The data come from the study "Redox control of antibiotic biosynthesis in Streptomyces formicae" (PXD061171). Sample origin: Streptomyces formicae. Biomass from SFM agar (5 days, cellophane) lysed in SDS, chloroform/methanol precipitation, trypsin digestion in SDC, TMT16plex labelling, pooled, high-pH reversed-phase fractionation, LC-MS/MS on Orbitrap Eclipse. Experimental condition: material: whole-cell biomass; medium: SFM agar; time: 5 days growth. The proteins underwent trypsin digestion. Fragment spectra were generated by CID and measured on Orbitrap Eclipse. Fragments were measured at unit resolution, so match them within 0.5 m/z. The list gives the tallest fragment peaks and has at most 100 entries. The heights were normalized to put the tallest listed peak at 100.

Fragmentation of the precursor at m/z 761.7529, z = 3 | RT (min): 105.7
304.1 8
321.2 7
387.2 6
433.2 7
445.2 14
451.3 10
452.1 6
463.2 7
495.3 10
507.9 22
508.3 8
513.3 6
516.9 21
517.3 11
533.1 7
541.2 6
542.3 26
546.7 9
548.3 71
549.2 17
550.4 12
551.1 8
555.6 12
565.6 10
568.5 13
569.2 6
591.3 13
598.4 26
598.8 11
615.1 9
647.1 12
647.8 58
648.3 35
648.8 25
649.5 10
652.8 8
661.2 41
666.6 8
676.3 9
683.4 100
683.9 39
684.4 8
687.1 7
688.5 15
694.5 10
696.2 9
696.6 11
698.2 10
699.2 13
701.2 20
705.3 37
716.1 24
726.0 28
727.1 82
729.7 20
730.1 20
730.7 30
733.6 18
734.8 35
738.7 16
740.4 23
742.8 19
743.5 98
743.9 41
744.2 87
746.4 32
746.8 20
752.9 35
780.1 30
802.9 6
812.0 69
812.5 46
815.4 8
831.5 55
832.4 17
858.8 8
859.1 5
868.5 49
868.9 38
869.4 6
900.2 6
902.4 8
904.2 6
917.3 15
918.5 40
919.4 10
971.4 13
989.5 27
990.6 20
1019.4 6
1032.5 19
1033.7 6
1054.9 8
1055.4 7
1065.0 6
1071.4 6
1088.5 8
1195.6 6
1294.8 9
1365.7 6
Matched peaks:
304.1  y2 +ER
433.2  y3 +E
548.3  y4 +D
661.2  y5 +L
831.5  y7 +GL
918.5  y8 +S
989.5  y9 +A
495.3  y9^2
1088.5  y10 +V
1032.5  b7
1195.6  b8 +Y
1294.8  b9 +V
647.8  b9^2
1365.7  b10 +A
683.4  b10^2
727.1  b11^2 +S
812.0  b13^2 +GL
868.5  b14^2 +L
652.8  y12-H2O^2
746.4  b12-H2O^2
549.2  y4 iso1
832.4  y7 iso1
919.4  y8 iso1
1033.7  b7 iso1
Potential peptides:
* (+304.21)-ITLLDTAYVASGLLDEER [high]
PTMs: a TMTpro tag on the N-terminus
Calculated mass: 2282.2330 Da
Explained intensity: 36%
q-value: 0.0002
Protein: Formiminoglutamic iminohydrolase (KY5_3256c, A0A291QA06)
Taxon: Streptomyces formicae
Precursor neutral mass: 2282.237 Da
Order not shown by the fragments: I1-A7, G12-L13, E17-R18